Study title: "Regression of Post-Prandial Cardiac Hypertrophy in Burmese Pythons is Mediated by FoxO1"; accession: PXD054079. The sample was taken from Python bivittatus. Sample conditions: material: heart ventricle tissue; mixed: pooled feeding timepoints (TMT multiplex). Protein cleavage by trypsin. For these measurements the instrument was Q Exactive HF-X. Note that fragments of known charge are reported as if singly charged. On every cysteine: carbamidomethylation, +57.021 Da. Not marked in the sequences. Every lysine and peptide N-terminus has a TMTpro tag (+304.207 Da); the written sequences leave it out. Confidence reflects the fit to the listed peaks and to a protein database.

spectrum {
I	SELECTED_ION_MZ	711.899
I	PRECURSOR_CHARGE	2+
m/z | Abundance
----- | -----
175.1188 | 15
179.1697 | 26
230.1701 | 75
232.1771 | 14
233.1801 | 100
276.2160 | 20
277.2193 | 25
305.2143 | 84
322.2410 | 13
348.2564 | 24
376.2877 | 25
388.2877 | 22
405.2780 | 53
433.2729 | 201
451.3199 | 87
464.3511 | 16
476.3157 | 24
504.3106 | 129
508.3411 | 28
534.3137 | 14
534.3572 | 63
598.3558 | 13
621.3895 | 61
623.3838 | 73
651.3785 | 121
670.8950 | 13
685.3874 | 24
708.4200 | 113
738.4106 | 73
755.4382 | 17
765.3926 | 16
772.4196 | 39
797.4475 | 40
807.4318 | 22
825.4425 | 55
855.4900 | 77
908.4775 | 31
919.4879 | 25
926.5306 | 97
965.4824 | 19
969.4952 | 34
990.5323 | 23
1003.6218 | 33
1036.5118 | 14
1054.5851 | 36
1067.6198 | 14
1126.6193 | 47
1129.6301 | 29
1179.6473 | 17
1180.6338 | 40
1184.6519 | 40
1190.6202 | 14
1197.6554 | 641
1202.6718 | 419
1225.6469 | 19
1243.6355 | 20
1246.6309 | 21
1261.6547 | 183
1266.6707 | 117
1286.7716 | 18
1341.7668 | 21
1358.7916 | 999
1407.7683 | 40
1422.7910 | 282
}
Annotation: {"451.3199": "y1+ +K", "598.3558": "y2+ +M[Oxidation]", "685.3874": "y3+ +S", "772.4196": "y4+ +S", "919.4879": "y5+ +F", "990.5323": "y6+ +A", "433.2729": "b1+ +Q", "504.3106": "b2+ +A", "651.3785": "b3+ +F", "738.4106": "b4+ +S", "825.4425": "b5+ +S", "534.3572": "y2-CH4SO+", "621.3895": "y3-CH4SO+", "708.4200": "y4-CH4SO+", "855.4900": "y5-CH4SO+", "926.5306": "y6-CH4SO+", "807.4318": "b5-H2O+", "908.4775": "b6-CH4SO+", "405.2780": "a1+", "476.3157": "a2+", "623.3838": "a3+", "797.4475": "a5+", "1422.7910": "prec+", "305.2143": "cleaved tag"}
Best candidate: QAFSSM[Oxidation]K
Match probability: 99%
Mods: oxidation on M6; Formula: C50[13C]14H105N11[15N]4O18S; Backbone bonds with an ion: 6 of 6; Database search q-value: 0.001; Source protein: Collagen alpha-6(VI) chain (LOC103065903, A0A9F5IJ11); Location: 40-46; Measured neutral mass: 1421.783 Da